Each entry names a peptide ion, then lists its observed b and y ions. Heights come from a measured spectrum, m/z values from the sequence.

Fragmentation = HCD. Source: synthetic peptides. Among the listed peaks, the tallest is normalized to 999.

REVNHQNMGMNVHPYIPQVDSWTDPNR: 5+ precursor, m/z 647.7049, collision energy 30
m/z 386.215 intensiteit 999 = y3
m/z 640.970 intensiteit 723 = b16^3+
m/z 602.289 intensiteit 639 = y5
m/z 603.275 intensiteit 442 = b15^3+
m/z 960.951 intensiteit 429 = b16^2+
m/z 774.351 intensiteit 250 = b13^2+
m/z 716.007 intensiteit 245 = b18^3+
m/z 501.242 intensiteit 208 = y4
m/z 875.401 intensiteit 186 = y7
m/z 788.369 intensiteit 184 = y6
m/z 904.409 intensiteit 165 = b15^2+
m/z 636.321 intensiteit 155 = b5
m/z 990.428 intensiteit 155 = y8
m/z 175.119 intensiteit 148 = y1
m/z 764.380 intensiteit 145 = b6
m/z 439.715 intensiteit 136 = b7^2+
m/z 382.694 intensiteit 136 = b6^2+
m/z 673.321 intensiteit 124 = b17^3+
m/z 705.822 intensiteit 122 = b12^2+
m/z 1073.507 intensiteit 120 = b18^2+
m/z 656.288 intensiteit 106 = b11^2+
m/z 962.471 intensiteit 89 = y16^2+
m/z 516.570 intensiteit 80 = b13^3+
m/z 548.921 intensiteit 71 = b14^3+
m/z 505.235 intensiteit 42 = b8^2+
m/z 499.262 intensiteit 35 = b4
m/z 533.746 intensiteit 32 = b9^2+
m/z 301.648 intensiteit 27 = y5^2+
m/z 394.688 intensiteit 23 = y6^2+
m/z 289.162 intensiteit 22 = y2

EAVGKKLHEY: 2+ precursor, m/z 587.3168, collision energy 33
m/z 201.087 intensiteit 999 = b2
m/z 874.478 intensiteit 914 = y7
m/z 496.780 intensiteit 874 = b9^2+
m/z 487.277 intensiteit 824 = y8^2+
m/z 448.183 intensiteit 624 = y3
m/z 522.795 intensiteit 433 = y9^2+
m/z 689.362 intensiteit 400 = y5
m/z 432.259 intensiteit 380 = b8^2+
m/z 437.743 intensiteit 373 = y7^2+
m/z 973.547 intensiteit 262 = y8
m/z 561.267 intensiteit 217 = y4
m/z 863.510 intensiteit 206 = b8
m/z 817.457 intensiteit 179 = y6
m/z 182.081 intensiteit 159 = y1
m/z 726.451 intensiteit 108 = b7
m/z 311.124 intensiteit 90 = y2
m/z 300.155 intensiteit 89 = b3
m/z 613.367 intensiteit 59 = b6
m/z 357.177 intensiteit 29 = b4
m/z 1044.584 intensiteit 29 = y9
m/z 992.552 intensiteit 25 = b9
m/z 485.272 intensiteit 22 = b5

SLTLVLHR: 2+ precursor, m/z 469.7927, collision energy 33
m/z 738.462 intensiteit 999 = y6
m/z 524.330 intensiteit 745 = y4
m/z 425.262 intensiteit 485 = y3
m/z 637.414 intensiteit 464 = y5
m/z 201.123 intensiteit 402 = b2
m/z 175.119 intensiteit 250 = y1
m/z 302.171 intensiteit 205 = b3
m/z 312.178 intensiteit 164 = y2
m/z 369.735 intensiteit 109 = y6^2+
m/z 319.211 intensiteit 52 = y5^2+
m/z 262.669 intensiteit 47 = y4^2+
m/z 415.255 intensiteit 36 = b4
m/z 514.324 intensiteit 17 = b5

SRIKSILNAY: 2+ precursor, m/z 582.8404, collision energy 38
m/z 182.081 intensiteit 999 = y1
m/z 798.520 intensiteit 619 = b7
m/z 685.436 intensiteit 515 = b6
m/z 912.562 intensiteit 402 = b8
m/z 253.118 intensiteit 389 = y2
m/z 572.352 intensiteit 317 = b5
m/z 485.319 intensiteit 294 = b4
m/z 244.140 intensiteit 200 = b2
m/z 492.303 intensiteit 155 = b9^2+
m/z 456.785 intensiteit 145 = b8^2+
m/z 357.224 intensiteit 141 = b3
m/z 399.763 intensiteit 134 = b7^2+
m/z 343.221 intensiteit 121 = b6^2+

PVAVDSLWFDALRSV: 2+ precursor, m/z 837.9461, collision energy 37
m/z 268.166 intensiteit 999 = b3
m/z 197.128 intensiteit 899 = b2
m/z 545.341 intensiteit 647 = y5
m/z 1193.631 intensiteit 404 = y10
m/z 993.515 intensiteit 398 = y8
m/z 1308.658 intensiteit 329 = y11
m/z 1478.764 intensiteit 290 = y13
m/z 807.436 intensiteit 245 = y7
m/z 660.367 intensiteit 162 = y6
m/z 1407.727 intensiteit 153 = y12
m/z 367.234 intensiteit 104 = b4
m/z 1106.599 intensiteit 101 = y9
m/z 482.261 intensiteit 81 = b5
m/z 361.219 intensiteit 66 = y3
m/z 1577.832 intensiteit 63 = y14
m/z 474.303 intensiteit 61 = y4
m/z 205.118 intensiteit 49 = y2
m/z 569.293 intensiteit 47 = b6
m/z 118.086 intensiteit 28 = y1

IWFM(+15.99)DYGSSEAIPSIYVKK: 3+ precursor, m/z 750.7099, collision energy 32
m/z 834.508 intensiteit 999 = y7
m/z 417.758 intensiteit 220 = y7^2+
m/z 300.171 intensiteit 154 = b2
m/z 537.340 intensiteit 124 = y4
m/z 275.208 intensiteit 115 = y2
m/z 737.456 intensiteit 110 = y6
m/z 947.592 intensiteit 84 = y8
m/z 147.113 intensiteit 71 = y1
m/z 1018.630 intensiteit 69 = y9
m/z 709.301 intensiteit 67 = b5
m/z 374.276 intensiteit 67 = y3
m/z 650.424 intensiteit 53 = y5
m/z 929.386 intensiteit 52 = b7
m/z 872.365 intensiteit 49 = b6
m/z 1378.758 intensiteit 41 = y13
m/z 447.239 intensiteit 41 = b3
m/z 1303.530 intensiteit 36 = b11
m/z 1234.704 intensiteit 35 = y11
m/z 1016.418 intensiteit 30 = b8
m/z 975.979 intensiteit 29 = y17^2+
m/z 594.274 intensiteit 27 = b4
m/z 1147.672 intensiteit 26 = y10
m/z 1232.493 intensiteit 22 = b10
m/z 1656.848 intensiteit 15 = y15
m/z 1321.736 intensiteit 14 = y12
m/z 1541.821 intensiteit 13 = y14
m/z 828.928 intensiteit 12 = y15^2+
m/z 1103.450 intensiteit 10 = b9
m/z 474.300 intensiteit 9 = y8^2+

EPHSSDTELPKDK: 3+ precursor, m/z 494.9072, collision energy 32
m/z 487.287 intensiteit 999 = y4
m/z 262.140 intensiteit 231 = y2
m/z 600.372 intensiteit 205 = y5
m/z 244.147 intensiteit 191 = y4^2+
m/z 390.235 intensiteit 94 = y3
m/z 754.300 intensiteit 89 = b7
m/z 883.343 intensiteit 85 = b8
m/z 300.689 intensiteit 78 = y5^2+
m/z 729.414 intensiteit 69 = y6
m/z 147.113 intensiteit 67 = y1
m/z 628.810 intensiteit 64 = y11^2+
m/z 415.735 intensiteit 37 = y7^2+
m/z 560.280 intensiteit 32 = y10^2+
m/z 653.253 intensiteit 24 = b6
m/z 227.103 intensiteit 24 = b2
m/z 830.462 intensiteit 24 = y7
m/z 364.162 intensiteit 22 = b3
m/z 668.804 intensiteit 13 = b12^2+
m/z 1119.553 intensiteit 10 = y10
m/z 516.764 intensiteit 8 = y9^2+
m/z 377.654 intensiteit 6 = b7^2+

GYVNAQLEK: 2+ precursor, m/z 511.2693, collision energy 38
m/z 147.113 intensiteit 999 = y1
m/z 221.092 intensiteit 752 = b2
m/z 702.378 intensiteit 644 = y6
m/z 801.446 intensiteit 357 = y7
m/z 588.335 intensiteit 350 = y5
m/z 389.239 intensiteit 326 = y3
m/z 276.155 intensiteit 216 = y2
m/z 517.298 intensiteit 156 = y4

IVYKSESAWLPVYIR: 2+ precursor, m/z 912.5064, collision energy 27
m/z 806.430 intensiteit 999 = y13^2+
m/z 647.388 intensiteit 950 = y5
m/z 1320.695 intensiteit 828 = y11
m/z 946.551 intensiteit 573 = y7
m/z 1104.620 intensiteit 423 = y9
m/z 724.898 intensiteit 414 = y12^2+
m/z 760.472 intensiteit 383 = y6
m/z 1177.625 intensiteit 311 = b10
m/z 1233.663 intensiteit 305 = y10
m/z 1017.588 intensiteit 290 = y8
m/z 213.160 intensiteit 225 = b2
m/z 878.462 intensiteit 218 = b8
m/z 720.393 intensiteit 190 = b6
m/z 1064.541 intensiteit 174 = b9
m/z 376.223 intensiteit 152 = b3
m/z 591.350 intensiteit 140 = b5
m/z 855.964 intensiteit 120 = y14^2+
m/z 807.425 intensiteit 117 = b7
m/z 451.266 intensiteit 110 = y3
m/z 175.119 intensiteit 107 = y1
m/z 504.318 intensiteit 106 = b4
m/z 1448.790 intensiteit 77 = y12
m/z 288.203 intensiteit 51 = y2
m/z 1611.853 intensiteit 50 = y13
m/z 1373.746 intensiteit 39 = b12
m/z 550.335 intensiteit 15 = y4

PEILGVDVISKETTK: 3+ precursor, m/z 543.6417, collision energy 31
m/z 693.378 intensiteit 999 = y6
m/z 227.103 intensiteit 923 = b2
m/z 645.369 intensiteit 655 = y12^2+
m/z 701.911 intensiteit 631 = y13^2+
m/z 724.388 intensiteit 619 = b7
m/z 588.827 intensiteit 597 = y11^2+
m/z 453.269 intensiteit 494 = y8^2+
m/z 453.271 intensiteit 494 = b4
m/z 806.462 intensiteit 483 = y7
m/z 340.187 intensiteit 466 = b3
m/z 766.432 intensiteit 388 = y14^2+
m/z 147.113 intensiteit 315 = y1
m/z 1020.557 intensiteit 250 = y9
m/z 510.782 intensiteit 214 = y9^2+
m/z 403.735 intensiteit 211 = y7^2+
m/z 1176.647 intensiteit 155 = y11
m/z 823.456 intensiteit 138 = b8
m/z 478.251 intensiteit 133 = y4
m/z 560.316 intensiteit 131 = y10^2+
m/z 609.361 intensiteit 130 = b6
m/z 347.193 intensiteit 128 = y6^2+
m/z 349.208 intensiteit 111 = y3
m/z 248.160 intensiteit 97 = y2
m/z 905.530 intensiteit 96 = y8
m/z 303.676 intensiteit 77 = y5^2+
m/z 691.382 intensiteit 64 = b13^2+
m/z 640.858 intensiteit 45 = b12^2+